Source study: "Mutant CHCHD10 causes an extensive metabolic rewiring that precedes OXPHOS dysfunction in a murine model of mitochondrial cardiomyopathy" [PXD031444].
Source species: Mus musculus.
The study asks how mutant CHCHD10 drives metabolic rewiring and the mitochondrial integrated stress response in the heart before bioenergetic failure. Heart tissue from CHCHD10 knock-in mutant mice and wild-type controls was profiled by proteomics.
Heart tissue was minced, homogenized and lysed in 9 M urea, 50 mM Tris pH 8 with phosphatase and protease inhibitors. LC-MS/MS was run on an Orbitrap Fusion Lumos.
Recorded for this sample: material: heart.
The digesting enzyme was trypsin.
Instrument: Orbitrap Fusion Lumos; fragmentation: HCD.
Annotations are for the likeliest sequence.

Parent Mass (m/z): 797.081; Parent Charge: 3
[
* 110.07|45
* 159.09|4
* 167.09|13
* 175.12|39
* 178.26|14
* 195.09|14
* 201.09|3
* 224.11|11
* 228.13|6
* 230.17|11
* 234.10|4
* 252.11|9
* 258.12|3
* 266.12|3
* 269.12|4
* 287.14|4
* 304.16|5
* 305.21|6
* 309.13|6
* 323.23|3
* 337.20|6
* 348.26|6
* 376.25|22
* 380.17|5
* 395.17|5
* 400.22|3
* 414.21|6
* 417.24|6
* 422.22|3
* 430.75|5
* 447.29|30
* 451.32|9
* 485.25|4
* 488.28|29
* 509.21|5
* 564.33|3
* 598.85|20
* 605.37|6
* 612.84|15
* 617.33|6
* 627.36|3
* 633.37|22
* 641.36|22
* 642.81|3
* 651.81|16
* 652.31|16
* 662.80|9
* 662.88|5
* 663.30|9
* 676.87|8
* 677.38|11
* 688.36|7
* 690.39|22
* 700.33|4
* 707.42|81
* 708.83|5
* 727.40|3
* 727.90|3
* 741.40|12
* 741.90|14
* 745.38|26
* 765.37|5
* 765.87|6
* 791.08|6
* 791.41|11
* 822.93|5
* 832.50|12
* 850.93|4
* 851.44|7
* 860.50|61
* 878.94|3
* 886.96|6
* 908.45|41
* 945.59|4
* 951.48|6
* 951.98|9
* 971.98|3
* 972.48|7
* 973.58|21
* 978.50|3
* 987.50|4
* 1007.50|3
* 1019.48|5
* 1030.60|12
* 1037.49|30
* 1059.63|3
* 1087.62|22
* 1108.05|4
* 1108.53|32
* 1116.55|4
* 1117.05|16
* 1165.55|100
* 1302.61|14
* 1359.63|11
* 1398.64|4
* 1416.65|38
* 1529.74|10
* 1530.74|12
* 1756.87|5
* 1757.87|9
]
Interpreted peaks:
y(1) +R 175.12
y(2) +E 304.16
y(3) +L 417.24
y(4) +A 488.28
y(5) +E 617.33
y(6) +A 688.36
y(7) +G 745.38
y(8) +Y 908.45
y(9) +E 1037.49
y(10) +A 1108.53
y(11) +G 1165.55
y(12) +H 1302.61
y(12)++ 651.81
y(13) +G 1359.63
y(14) +G 1416.65
y(14)++ 708.83
y(15) +I 1529.74
y(15)++ 765.37
y(17) +GK(+42.01) 1756.87
y(17)++ 878.94
y(18)++ +W 971.98
y(19)++ +A 1007.50
b(1) +(+304.21)-A 376.25
b(2) +A 447.29
b(3) +W 633.37
b(4) +G 690.39
b(5) +K(+42.01) 860.50
b(5)++ 430.75
b(6) +I 973.58
b(7) +G 1030.60
b(8) +G 1087.62
b(9)++ +H 612.84
b(10)++ +G 641.36
b(11)++ +A 676.87
b(12)++ +E 741.40
b(13)++ +Y 822.93
b(14)++ +G 851.44
b(15)++ +A 886.96
b(16)++ +E 951.48
y(2)-NH3 287.14
y(3)-NH3 400.22
y(9)-H2O 1019.48
y(12)-H2O++ 642.81
y(14)-H2O 1398.64
a(1) 348.26
a(3) 605.37
a(5) 832.50
a(6) 945.59
a(8) 1059.63
p-H2O+++ 791.08
p-NH3+++ 791.41
int(GH-CO) 167.09
int(GH) 195.09
int(AE) 201.09
int(GK(+42.01)) 228.13
int(GGH) 252.11
int(AW) 258.12
int(HGA) 266.12
int(GGHG) 309.13
int(HGAE) 395.17
int(WGK(+42.01)) 414.21
int(AWGK(+42.01)) 485.25
imm H 110.07
imm W 159.09
tag ion 305.21
y(12)++ isotope 652.31
b(11)++ isotope 677.38
b(12)++ isotope 741.90
y(15)++ isotope 765.87
b(16)++ isotope 951.98
y(18)++ isotope 972.48
y(15) isotope 1530.74
y(17) isotope 1757.87
Proposed sequence: (+304.21)-AAWGK(+42.01)IGGHGAEYGAEALER (highly likely)
Formula: C100[13C]7H162N28[15N]2O32
Share of listed intensity explained: 80%
Bond coverage: 19 of 19
Neutral mass: 2388.221 Da
Residues the ladder does not order: none